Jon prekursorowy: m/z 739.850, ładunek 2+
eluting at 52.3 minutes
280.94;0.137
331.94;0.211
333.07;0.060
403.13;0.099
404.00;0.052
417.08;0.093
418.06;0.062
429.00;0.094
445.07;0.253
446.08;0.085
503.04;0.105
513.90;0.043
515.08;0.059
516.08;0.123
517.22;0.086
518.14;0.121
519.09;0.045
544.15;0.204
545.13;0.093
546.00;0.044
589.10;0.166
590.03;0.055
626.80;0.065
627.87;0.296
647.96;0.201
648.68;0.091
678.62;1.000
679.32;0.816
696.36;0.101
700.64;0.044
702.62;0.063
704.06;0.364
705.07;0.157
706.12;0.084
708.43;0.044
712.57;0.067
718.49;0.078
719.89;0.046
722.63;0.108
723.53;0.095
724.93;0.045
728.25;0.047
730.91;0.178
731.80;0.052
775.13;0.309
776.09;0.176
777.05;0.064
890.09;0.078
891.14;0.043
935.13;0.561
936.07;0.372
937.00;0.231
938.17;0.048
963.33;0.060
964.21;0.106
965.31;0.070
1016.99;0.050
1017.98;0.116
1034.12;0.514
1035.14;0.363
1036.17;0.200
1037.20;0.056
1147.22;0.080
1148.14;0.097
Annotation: 403.13 (y3), 518.14 (y4), 589.10 (y5), 704.06 (y6), 775.13 (y7), 935.13 (y8), 1034.12 (y9), 1147.22 (y10), 696.36 (y12 2+), 331.94 (b3), 445.07 (b4), 544.15 (b5), 890.09 (b8), 417.08 (a4), 516.08 (a5), 730.91 (p-H2O 2+), 446.08 (b4 iso1), 519.09 (y4 iso1), 545.13 (b5 iso1), 590.03 (y5 iso1), 705.07 (y6 iso1), 776.09 (y7 iso1), 891.14 (b8 iso1), 936.07 (y8 iso1), 1035.14 (y9 iso1)
Candidates, best first:
  SPFIVC[Carbamidomethyl]ADADIDR: 0.99
Modifications: carbamidomethylation on C6
Formula: C63H99N17O22S
Explained intensity: 49%
Bonds covered: 9 of 12

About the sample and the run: Digestion of the proteins employed trypsin. The experiment used CID for fragmentation. Fragment tolerance: 0.5 m/z.